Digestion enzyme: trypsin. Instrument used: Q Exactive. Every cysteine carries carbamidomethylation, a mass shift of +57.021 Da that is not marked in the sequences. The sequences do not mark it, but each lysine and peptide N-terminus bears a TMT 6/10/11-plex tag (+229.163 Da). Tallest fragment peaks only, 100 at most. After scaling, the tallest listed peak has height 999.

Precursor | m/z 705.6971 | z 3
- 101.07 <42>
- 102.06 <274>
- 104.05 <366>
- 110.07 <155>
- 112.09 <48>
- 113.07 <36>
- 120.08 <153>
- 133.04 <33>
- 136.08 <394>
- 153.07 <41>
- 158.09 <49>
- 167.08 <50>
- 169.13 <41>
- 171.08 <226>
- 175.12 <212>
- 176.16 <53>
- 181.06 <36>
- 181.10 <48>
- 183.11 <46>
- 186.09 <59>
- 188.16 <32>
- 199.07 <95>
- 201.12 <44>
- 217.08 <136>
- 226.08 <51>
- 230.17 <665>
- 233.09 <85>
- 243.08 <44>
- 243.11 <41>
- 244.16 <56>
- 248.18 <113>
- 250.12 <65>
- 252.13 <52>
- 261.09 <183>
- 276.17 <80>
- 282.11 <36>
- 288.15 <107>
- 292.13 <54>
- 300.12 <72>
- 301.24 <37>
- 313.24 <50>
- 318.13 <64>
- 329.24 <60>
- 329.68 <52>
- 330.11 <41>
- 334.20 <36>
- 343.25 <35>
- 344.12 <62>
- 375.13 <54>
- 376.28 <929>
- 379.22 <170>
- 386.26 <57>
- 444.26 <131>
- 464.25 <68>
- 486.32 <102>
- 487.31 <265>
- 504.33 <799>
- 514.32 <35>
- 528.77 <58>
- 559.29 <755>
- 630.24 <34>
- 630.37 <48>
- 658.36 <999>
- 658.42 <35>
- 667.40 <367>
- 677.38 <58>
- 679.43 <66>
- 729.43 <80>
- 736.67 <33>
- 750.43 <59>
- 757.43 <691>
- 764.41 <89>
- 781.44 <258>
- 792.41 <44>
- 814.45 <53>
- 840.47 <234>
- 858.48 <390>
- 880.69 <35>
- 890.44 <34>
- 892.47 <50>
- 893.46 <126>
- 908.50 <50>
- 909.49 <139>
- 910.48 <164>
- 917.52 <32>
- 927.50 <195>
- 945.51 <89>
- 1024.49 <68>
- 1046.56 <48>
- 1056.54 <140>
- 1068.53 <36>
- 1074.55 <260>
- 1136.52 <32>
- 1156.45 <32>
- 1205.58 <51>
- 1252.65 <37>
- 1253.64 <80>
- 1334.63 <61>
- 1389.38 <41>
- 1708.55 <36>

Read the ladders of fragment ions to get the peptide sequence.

The neutral mass calculated from the precursor m/z 705.6971 and charge 3+ is 2114.069 Da.

Here is the y series, read from the C-terminus and starting from water plus a proton (19.018):
y1 376.28: +357.26 = K(+229.16)
y2 504.33: +128.05 = Q
y3 667.40: +163.07 = Y
y4 781.44: +114.04 = N
y5 910.48: +129.04 = E
From: last y ion; to: whole peptide (MH+); difference: 1204.60 = a stretch that the mass alone does not identify

b ladder, read from the N-terminal end, beginning with a proton (1.007):
b1 329.24: +328.23 = V with the terminal +229.16
b2 444.26: +115.02 = D
b3 559.29: +115.03 = D
b4 658.36: +99.07 = V
b5 757.43: +99.07 = V
b6 858.48: +101.05 = T
b7 945.51: +87.03 = S
b8 1074.55: +129.04 = E
b9 1205.58: +131.03 = M
b10 1334.63: +129.05 = E

Record: peptide VDDVVTSEMENYQK, matched; mass 2114.061 Da, calculated.

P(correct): 99%
Fragment matches:
* 101.07 = immonium Q
* 102.06 = immonium E
* 104.05 = immonium M
* 136.08 = immonium Y
* 183.11 = VT-H2O internal
* 199.07 = SE-H2O internal
* 201.12 = VT internal
* 217.08 = SE internal
* 230.17 = cleaved tag
* 233.09 = EM-CO internal
* 243.08 = EM-H2O internal
* 244.16 = y2-NH3++
* 261.09 = EM internal
* 292.13 = YQ internal
* 300.12 = TSE-H2O internal
* 301.24 = a1
* 318.13 = TSE internal
* 329.24 = b1
* 334.20 = y3++
* 375.13 = MEN internal
* 376.28 = y1
* 444.26 = b2
* 486.32 = y2-H2O
* 487.31 = y2-NH3
* 504.33 = y2
* 559.29 = b3
* 630.37 = a4
* 658.36 = b4
* 667.40 = y3
* 729.43 = a5
* 757.43 = b5
* 764.41 = y4-NH3
* 781.44 = y4
* 840.47 = b6-H2O
* 858.48 = b6
* 892.47 = y5-H2O
* 893.46 = y5-NH3
* 910.48 = y5
* 927.50 = b7-H2O
* 945.51 = b7
* 1024.49 = y6-NH3
* 1046.56 = a8
* 1056.54 = b8-H2O
* 1074.55 = b8
* 1205.58 = b9
* 1334.63 = b10